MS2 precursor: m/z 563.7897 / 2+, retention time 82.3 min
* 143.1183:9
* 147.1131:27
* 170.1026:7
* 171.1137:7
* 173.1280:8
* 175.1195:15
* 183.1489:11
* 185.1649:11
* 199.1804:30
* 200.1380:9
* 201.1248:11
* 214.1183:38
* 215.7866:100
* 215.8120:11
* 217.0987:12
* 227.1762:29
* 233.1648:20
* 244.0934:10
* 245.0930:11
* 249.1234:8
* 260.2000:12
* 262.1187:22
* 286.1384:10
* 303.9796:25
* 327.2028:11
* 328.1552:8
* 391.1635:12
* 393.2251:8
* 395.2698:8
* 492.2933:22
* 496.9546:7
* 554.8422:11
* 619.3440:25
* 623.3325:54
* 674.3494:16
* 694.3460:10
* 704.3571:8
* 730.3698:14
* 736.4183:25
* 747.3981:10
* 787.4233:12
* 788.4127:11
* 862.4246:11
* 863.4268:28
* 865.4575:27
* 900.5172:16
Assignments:
m/z 175.1195: y1
m/z 393.2251: y3
m/z 492.2933: y4
m/z 623.3325: y5
m/z 736.4183: y6
m/z 865.4575: y7
m/z 262.1187: b2
m/z 391.1635: b3
m/z 245.0930: b2-17
ID: FNELMVAFR
P(correct): 99%
Molecular formula: C52H79N13O13S
Calculated monoisotopic mass: 1125.5641 Da
Precursor mass error: +0.7 ppm
Cleavages seen: 6 of 8
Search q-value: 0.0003
Another precursor seems to contribute: VNIIGEVVDQGSTNLK [z=3] - y1 147.1131, b2 214.1183, b3 327.2028, y6 619.3440, y7 747.3981, y8 862.4246

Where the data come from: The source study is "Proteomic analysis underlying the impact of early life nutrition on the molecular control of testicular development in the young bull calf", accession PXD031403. Taxon: Bos taurus. Sample conditions: material: testes parenchyma. Proteins were proteolysed with trypsin. Mass spectrometer: Q Exactive. Fragmentation method: HCD.